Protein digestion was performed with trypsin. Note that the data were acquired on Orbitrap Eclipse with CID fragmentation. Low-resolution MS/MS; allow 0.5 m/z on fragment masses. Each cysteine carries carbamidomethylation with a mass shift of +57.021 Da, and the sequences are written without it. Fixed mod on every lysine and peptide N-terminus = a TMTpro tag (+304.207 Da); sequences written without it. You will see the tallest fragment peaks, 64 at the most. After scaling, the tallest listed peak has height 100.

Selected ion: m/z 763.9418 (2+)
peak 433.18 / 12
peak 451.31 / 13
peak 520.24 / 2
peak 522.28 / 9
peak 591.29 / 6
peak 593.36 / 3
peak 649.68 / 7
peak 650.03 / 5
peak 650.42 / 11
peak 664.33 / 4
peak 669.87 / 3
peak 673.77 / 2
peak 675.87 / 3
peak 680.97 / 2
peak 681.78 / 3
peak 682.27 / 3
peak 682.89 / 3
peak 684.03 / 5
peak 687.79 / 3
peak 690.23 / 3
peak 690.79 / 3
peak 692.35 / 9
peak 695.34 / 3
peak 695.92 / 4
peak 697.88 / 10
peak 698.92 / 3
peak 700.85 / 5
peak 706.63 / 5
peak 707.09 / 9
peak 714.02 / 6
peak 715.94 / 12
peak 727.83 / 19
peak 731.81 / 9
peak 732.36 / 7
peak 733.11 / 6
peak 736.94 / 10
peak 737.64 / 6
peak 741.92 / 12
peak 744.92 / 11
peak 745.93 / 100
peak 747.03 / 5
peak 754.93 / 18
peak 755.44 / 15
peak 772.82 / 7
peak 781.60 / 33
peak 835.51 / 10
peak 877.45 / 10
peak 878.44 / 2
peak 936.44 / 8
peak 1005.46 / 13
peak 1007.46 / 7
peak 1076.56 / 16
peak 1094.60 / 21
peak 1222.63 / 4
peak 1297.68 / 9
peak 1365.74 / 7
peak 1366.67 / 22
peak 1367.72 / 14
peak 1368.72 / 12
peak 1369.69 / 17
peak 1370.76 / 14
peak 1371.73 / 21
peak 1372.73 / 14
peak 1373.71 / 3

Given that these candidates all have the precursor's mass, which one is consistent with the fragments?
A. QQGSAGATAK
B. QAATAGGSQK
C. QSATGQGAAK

Best fit: C
b and y ions matched to peaks: 6 for A, 5 for B and 15 for C.

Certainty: confident, 99%
Labelled peaks:
* 1094.60 = y9
* 754.93 = p-H2O²⁺
* 1076.56 = b9
* 1005.46 = b8
* 451.31 = y1
* 433.18 = b1
* 650.42 = y4
* 877.45 = b6
* 835.51 = y6
* 692.35 = b4
* 522.28 = y2
* 936.44 = y7
* 732.36 = b5-NH3
* 591.29 = b3
* 664.33 = a4
* 593.36 = y3
* 520.24 = b2
* 878.44 = b6 13C